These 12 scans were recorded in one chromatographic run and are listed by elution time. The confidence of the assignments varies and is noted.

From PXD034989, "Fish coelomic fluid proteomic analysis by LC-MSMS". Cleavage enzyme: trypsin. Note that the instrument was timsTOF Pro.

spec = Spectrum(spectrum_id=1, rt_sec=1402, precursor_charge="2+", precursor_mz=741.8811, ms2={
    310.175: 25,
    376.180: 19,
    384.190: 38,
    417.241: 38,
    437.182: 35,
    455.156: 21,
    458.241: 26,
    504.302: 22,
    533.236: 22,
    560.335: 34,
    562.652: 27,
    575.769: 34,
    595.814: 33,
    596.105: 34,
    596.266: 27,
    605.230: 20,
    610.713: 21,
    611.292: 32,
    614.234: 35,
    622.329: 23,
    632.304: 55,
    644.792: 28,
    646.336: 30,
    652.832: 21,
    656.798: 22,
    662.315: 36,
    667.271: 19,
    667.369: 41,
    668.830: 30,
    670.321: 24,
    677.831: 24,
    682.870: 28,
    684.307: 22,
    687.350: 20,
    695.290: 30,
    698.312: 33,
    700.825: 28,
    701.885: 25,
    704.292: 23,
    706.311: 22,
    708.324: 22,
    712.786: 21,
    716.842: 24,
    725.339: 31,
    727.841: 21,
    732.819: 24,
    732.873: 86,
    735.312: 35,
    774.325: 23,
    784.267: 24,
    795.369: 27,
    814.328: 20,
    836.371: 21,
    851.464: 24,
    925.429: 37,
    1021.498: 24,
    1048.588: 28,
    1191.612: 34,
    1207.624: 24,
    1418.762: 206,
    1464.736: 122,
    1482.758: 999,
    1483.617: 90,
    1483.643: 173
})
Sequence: KM[Oxidation]QEVYQLNSVK (90%)
Monoisotopic mass: 1481.7548 Da; Precursor neutral mass: 1481.748 Da
Ion assignments: b4 at 533.236, y5 at 560.335, b9^2 at 575.769, y10-17^2 at 595.814, b5 at 632.304, b11^2 at 668.830, y11^2 at 677.831, precursor-18^2 at 732.873, b6 at 795.369, y7 at 851.464, y10 at 1207.624, precursor at 1482.758

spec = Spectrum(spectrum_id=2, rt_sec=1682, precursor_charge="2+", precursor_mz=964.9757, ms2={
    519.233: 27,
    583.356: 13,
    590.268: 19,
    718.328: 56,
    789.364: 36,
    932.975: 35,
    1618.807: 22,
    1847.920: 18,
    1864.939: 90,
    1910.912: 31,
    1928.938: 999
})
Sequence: FYAHAQAPNQM[Oxidation]AVSLHK (90%)
Monoisotopic mass: 1927.9363 Da; Protein: Cerebellin 13 (cbln13, A0A8C2GNA8); Precursor neutral mass: 1927.937 Da
Ion assignments: b4 at 519.233, y5 at 583.356, b5 at 590.268, b6 at 718.328, b7 at 789.364, precursor-64^2 at 932.975, y15 at 1618.807, precursor at 1928.938

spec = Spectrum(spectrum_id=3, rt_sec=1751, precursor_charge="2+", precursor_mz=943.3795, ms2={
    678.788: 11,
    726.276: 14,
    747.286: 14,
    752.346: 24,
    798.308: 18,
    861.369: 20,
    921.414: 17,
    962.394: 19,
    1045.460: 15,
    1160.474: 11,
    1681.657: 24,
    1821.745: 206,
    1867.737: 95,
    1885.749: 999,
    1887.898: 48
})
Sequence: GFC[Carbamidomethyl]TGSHINADDGM[Oxidation]EMK (50%); or GFC[Carbamidomethyl]TGSHINADDGMEM[Oxidation]K (40%)
The peaks do not settle the modification site.
Precursor neutral mass: 1884.744 Da
Ion assignments for the first candidate: y6 at 726.276, b7 at 747.286, b10 at 1045.460, b11 at 1160.474, y15 at 1681.657, precursor at 1885.749

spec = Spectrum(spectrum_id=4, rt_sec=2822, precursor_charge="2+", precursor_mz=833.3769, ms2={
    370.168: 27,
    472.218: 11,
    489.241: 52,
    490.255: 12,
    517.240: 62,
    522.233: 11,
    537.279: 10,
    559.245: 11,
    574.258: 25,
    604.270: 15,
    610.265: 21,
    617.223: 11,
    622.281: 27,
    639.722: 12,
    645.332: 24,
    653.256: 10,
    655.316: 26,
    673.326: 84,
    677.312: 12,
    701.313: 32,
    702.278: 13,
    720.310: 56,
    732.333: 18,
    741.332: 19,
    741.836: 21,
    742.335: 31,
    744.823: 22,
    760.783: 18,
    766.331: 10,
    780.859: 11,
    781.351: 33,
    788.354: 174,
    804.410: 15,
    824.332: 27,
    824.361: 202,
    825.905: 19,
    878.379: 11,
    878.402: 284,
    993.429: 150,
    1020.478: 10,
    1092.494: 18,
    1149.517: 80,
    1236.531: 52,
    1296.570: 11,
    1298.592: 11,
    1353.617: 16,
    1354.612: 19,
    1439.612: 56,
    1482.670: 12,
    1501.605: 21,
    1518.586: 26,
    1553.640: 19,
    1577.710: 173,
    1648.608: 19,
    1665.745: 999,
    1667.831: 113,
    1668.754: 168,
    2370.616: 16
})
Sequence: SPQGFGVDPGTTMTDR (99%)
Monoisotopic mass: 1664.7464 Da; Precursor neutral mass: 1664.739 Da
Ion assignments: b4 at 370.168, a5 at 489.241, b5 at 517.240, y4 at 522.233, b6 at 574.258, a7 at 645.332, b7-18 at 655.316, b7 at 673.326, y13^2 at 677.312, y14-18^2 at 732.333, y14^2 at 741.332, y14^2 isotope at 741.836, y14^2 2nd isotope at 742.335, y15-18^2 at 780.859, y7 at 781.351, b8 at 788.354, precursor-18^2 at 824.361, y8 at 878.402, y9 at 993.429, y10 at 1092.494, y11 at 1149.517, y12 at 1296.570, y13 at 1353.617, y13 isotope at 1354.612, precursor at 1665.745

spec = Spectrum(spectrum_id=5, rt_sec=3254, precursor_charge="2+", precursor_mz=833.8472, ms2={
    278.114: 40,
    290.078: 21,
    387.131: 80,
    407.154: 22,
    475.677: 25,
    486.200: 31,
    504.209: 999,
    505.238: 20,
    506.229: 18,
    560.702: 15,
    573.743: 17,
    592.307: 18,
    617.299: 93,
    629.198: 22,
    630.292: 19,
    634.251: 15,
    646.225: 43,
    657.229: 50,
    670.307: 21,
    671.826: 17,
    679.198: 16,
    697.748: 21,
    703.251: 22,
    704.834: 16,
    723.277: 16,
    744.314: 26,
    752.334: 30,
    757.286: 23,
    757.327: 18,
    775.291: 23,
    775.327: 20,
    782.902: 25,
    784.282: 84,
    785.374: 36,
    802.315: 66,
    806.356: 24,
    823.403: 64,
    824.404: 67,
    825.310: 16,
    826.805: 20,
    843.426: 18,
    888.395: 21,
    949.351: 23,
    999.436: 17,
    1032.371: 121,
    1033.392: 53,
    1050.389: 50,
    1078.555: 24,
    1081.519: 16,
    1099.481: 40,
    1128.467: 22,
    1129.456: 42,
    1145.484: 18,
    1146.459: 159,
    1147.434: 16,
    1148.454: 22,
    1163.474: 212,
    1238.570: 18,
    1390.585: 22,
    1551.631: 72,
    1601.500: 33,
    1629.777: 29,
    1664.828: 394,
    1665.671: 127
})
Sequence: QQC[Carbamidomethyl]NDGVM[Oxidation]TLPEC[Carbamidomethyl]V (99%)
Monoisotopic mass: 1665.6797 Da; Precursor neutral mass: 1665.680 Da
Ion assignments: y2 at 278.114, int EC[Carbamidomethyl] at 290.078, int PEC[Carbamidomethyl] at 387.131, y3 at 407.154, y4-18 at 486.200, y4 at 504.209, y5 at 617.299, b5-17 at 629.198, b5 at 646.225, b6 at 703.251, b7 at 802.315, b8 at 949.351, b9-18 at 1032.371, b9-17 at 1033.392, b9 at 1050.389, b10-64 at 1099.481, b10-18 at 1145.484, b10-17 at 1146.459, b10 at 1163.474

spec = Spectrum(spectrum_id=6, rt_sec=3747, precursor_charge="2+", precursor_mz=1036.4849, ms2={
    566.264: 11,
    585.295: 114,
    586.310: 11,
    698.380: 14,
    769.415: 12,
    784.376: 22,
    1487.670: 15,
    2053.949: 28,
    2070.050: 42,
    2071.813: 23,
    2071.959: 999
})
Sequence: SGHGQVAFMC[Carbamidomethyl]LDAIPPSER (90%)
Monoisotopic mass: 2070.9615 Da; Precursor neutral mass: 2070.955 Da
Ion assignments: b6 at 566.264, y5 at 585.295, y6 at 698.380, y7 at 769.415, b8 at 784.376, b14 at 1487.670, precursor at 2071.959

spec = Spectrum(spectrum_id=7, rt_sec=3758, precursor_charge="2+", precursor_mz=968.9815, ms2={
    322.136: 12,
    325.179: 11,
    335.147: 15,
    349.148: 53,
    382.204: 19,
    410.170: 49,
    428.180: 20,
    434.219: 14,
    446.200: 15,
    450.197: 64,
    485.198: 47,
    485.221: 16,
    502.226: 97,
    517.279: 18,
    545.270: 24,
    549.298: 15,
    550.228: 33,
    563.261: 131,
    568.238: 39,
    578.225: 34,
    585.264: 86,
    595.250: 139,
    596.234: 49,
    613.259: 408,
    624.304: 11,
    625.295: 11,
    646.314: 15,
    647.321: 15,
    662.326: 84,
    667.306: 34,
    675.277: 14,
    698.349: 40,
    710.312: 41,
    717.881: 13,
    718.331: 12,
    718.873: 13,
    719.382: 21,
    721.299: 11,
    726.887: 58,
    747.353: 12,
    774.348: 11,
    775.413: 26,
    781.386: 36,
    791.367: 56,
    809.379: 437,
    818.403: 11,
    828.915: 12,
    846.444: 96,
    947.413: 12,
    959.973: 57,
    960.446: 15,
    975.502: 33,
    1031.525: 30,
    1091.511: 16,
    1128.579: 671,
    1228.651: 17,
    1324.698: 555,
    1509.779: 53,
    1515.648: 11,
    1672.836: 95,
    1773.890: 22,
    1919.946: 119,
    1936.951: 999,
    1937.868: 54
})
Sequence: YTYGQPVPGQALVEVC[Carbamidomethyl]R (99%)
Monoisotopic mass: 1935.9513 Da; Precursor neutral mass: 1935.948 Da
Ion assignments: int TYG at 322.136, y2 at 335.147, int YGQ at 349.148, int GQPV at 382.204, b3-18 at 410.170, b3 at 428.180, y3 at 434.219, int YGQP at 446.200, int TYGQ at 450.197, b4 at 485.198, y4 at 563.261, a5 at 585.264, b5-18 at 595.250, b5-17 at 596.234, b5 at 613.259, y5 at 662.326, b6 at 710.312, y13-18^2 at 717.881, y13^2 at 726.887, y6 at 775.413, a7 at 781.386, b7-18 at 791.367, b7 at 809.379, y7 at 846.444, precursor-18^2 at 959.973, y9 at 1031.525, b10 at 1091.511, y10 at 1128.579, y12 at 1324.698, y14 at 1509.779, y15 at 1672.836, y16 at 1773.890, precursor at 1936.951

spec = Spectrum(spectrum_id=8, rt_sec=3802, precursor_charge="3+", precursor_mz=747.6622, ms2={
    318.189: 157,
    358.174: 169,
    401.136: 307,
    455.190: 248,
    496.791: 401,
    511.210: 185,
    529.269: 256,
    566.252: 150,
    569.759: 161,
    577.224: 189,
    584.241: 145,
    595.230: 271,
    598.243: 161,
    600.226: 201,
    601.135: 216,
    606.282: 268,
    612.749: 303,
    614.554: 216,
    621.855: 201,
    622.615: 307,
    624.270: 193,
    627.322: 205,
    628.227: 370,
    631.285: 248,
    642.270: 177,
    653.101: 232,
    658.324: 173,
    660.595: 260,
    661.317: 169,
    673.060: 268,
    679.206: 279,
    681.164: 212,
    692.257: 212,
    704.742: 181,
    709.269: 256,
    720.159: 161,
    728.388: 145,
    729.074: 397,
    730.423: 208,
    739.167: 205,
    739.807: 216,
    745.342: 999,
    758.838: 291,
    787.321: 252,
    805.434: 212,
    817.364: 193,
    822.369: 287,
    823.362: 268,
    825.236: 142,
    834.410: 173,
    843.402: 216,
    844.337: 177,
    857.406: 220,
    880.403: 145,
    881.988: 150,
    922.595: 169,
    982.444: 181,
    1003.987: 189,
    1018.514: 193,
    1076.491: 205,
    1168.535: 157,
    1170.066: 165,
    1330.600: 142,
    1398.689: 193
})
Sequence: YGGSETNLGTWGSWSGPENNK (90%)
Monoisotopic mass: 2239.9770 Da; Precursor neutral mass: 2239.965 Da
Ion assignments: y3-17 at 358.174, int PENN at 455.190, b6-18 at 577.224, b6 at 595.230, y11^2 at 631.285, y6 at 658.324, b7-17 at 692.257, b7 at 709.269, y7 at 745.342, b8 at 822.369, y18^2 at 982.444

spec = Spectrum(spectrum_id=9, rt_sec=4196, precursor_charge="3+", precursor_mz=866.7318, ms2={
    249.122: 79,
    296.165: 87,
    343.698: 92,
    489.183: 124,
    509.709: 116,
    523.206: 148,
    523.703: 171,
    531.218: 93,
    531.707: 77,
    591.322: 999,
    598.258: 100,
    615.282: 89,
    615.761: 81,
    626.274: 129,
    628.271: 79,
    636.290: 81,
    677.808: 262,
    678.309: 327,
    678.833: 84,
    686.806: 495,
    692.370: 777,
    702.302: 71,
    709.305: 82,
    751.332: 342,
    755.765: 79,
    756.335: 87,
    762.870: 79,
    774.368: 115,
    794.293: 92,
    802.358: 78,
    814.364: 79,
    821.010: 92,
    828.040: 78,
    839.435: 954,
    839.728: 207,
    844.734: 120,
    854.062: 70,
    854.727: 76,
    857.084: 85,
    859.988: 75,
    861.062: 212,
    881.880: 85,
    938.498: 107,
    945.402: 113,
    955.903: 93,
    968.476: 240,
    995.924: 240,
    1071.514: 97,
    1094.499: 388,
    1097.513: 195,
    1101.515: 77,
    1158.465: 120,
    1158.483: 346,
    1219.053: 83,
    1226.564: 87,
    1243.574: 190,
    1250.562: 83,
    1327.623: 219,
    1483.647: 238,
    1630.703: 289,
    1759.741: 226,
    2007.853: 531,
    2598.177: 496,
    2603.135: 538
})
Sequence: VDM[Oxidation]M[Oxidation]GEVHNLITEEEFTPGVYR (90%)
Monoisotopic mass: 2597.1778 Da; Precursor neutral mass: 2597.174 Da
Ion assignments: int FT at 249.122, y5^2 at 296.165, int TEEE at 489.183, b9^2 at 523.206, b9^2 isotope at 523.703, y5 at 591.322, b11^2 at 636.290, b12-18^2 at 677.808, b12-18^2 isotope at 678.309, b12^2 at 686.806, y6 at 692.370, b13^2 at 751.332, b7 at 794.293, y7 at 839.435, precursor-17^3 at 861.062, b16-17^2 at 945.402, y8 at 968.476, b17-17^2 at 995.924, y9 at 1097.513, b10 at 1158.483, y10 at 1226.564, y11 at 1327.623, b13-18 at 1483.647, b14 at 1630.703, b15 at 1759.741, b17 at 2007.853, precursor at 2598.177

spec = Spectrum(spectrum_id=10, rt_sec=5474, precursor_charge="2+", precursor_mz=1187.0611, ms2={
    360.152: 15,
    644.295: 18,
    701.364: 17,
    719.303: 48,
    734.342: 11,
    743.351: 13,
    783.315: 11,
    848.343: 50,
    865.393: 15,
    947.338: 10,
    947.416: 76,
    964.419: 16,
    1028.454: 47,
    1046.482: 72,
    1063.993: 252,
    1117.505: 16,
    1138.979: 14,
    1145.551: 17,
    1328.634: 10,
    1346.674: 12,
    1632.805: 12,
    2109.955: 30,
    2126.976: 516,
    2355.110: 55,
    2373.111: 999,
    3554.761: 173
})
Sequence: FVPFDQMYSLVVVEDNNSNR (90%)
Monoisotopic mass: 2372.1107 Da; Precursor neutral mass: 2372.108 Da
Ion assignments: int PFD at 360.152, y6 at 719.303, b6 at 734.342, y7 at 848.343, b7 at 865.393, y8 at 947.416, b8 at 1028.454, y9 at 1046.482, y18^2 at 1063.993, y10 at 1145.551, y12-17 at 1328.634, y18-17 at 2109.955, y18 at 2126.976, precursor at 2373.111

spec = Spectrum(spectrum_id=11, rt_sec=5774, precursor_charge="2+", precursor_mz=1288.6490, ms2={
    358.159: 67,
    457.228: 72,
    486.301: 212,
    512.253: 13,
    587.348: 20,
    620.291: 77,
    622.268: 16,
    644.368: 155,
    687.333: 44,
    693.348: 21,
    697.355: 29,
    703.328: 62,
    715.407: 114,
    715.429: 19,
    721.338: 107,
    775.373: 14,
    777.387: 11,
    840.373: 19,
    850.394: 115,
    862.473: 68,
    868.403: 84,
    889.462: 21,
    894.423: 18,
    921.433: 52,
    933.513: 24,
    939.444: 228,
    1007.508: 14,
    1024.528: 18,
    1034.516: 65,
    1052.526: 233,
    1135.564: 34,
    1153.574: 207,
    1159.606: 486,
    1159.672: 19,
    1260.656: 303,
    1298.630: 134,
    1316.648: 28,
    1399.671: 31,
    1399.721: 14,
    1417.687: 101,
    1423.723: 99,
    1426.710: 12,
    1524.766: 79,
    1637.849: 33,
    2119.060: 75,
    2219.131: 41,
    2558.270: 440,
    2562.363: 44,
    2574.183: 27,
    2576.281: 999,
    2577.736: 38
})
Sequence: DELVYTFALTYTPEAFAGTPITR (99%)
Monoisotopic mass: 2575.2846 Da; Precursor neutral mass: 2575.283 Da
Ion assignments: b3 at 358.159, b4 at 457.228, y4 at 486.301, y5 at 587.348, b5 at 620.291, y6 at 644.368, a6 at 693.348, b6-18 at 703.328, y7 at 715.407, b6 at 721.338, b7-18 at 850.394, y8 at 862.473, b7 at 868.403, b8-18 at 921.433, y9 at 933.513, b8 at 939.444, a9 at 1024.528, b9-18 at 1034.516, b9 at 1052.526, b10-18 at 1135.564, b10 at 1153.574, y11 at 1159.606, y12 at 1260.656, b11-18 at 1298.630, b11 at 1316.648, b12-18 at 1399.671, b12 at 1417.687, y13 at 1423.723, y14 at 1524.766, y15 at 1637.849, y20 at 2219.131, precursor at 2576.281

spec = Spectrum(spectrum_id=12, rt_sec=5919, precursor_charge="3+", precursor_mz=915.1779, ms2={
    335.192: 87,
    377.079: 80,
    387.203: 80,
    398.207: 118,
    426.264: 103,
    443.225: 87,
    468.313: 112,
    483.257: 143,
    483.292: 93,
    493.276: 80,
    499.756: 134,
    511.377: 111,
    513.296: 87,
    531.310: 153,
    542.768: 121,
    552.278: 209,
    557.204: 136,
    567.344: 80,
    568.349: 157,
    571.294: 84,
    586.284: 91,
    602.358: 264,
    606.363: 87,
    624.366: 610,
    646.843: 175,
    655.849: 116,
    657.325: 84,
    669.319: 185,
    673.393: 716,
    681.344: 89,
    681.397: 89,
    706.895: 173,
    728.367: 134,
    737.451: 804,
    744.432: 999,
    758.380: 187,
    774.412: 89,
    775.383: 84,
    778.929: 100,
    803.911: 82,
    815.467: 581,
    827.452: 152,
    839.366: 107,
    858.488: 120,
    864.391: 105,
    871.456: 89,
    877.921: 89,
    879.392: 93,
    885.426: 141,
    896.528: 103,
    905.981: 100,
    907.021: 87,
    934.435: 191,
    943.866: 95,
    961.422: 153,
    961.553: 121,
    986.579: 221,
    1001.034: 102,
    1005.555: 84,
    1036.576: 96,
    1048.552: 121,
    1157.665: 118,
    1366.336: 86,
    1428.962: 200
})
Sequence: ILPTAAGIPM[Oxidation]ELSLYTAAVAAATVQVR (90%)
Monoisotopic mass: 2742.4990 Da; Protein: Vitellogenin-1-like (LOC116055247, A0A8D0DBR7); Precursor neutral mass: 2742.512 Da
Ion assignments: b6 at 567.344, y5 at 602.358, b7 at 624.366, y6 at 673.393, b8 at 737.451, y7 at 744.432, y8 at 815.467, y9-18 at 896.528, y12 at 1157.665